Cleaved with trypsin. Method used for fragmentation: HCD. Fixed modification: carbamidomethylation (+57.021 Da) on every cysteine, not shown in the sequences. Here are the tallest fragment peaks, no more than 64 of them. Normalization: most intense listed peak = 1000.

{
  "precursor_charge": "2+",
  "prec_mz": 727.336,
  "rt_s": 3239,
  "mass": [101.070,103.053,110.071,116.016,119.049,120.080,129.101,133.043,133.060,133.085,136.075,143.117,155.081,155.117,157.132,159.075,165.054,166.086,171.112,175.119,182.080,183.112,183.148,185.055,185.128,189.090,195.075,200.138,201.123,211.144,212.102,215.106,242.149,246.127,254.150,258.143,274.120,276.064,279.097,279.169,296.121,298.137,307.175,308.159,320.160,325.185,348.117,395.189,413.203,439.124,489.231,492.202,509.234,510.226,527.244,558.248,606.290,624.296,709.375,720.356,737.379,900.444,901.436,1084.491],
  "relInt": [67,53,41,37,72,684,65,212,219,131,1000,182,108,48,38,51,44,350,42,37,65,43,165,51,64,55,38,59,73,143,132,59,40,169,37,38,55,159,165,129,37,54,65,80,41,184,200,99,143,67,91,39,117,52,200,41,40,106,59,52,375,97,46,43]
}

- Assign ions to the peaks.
  immonium F 120.080, immonium C(cam) 133.043, immonium Y 136.075, y1 166.086, int(LS-H2O) 183.112, int(PL-CO) 183.148, b2-NH3 195.075, int(LS) 201.123, int(PL) 211.144, b2 212.102, int(CI-CO) 246.127, int(CI) 274.120, int(DC) 276.064, int(YD) 279.097, y2 279.169, b3-H2O 307.175, b3-NH3 308.159, b3 325.185, b4-NH3 395.189, int(PLSD) 413.203, int(YDC) 439.124, int(DPLY) 489.231, b5-H2O 509.234, b5 527.244, b6-H2O 606.290, b6 624.296, b7-NH3 720.356, b7 737.379, b8 900.444

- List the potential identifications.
  * NPLSDPLYDCIF	99%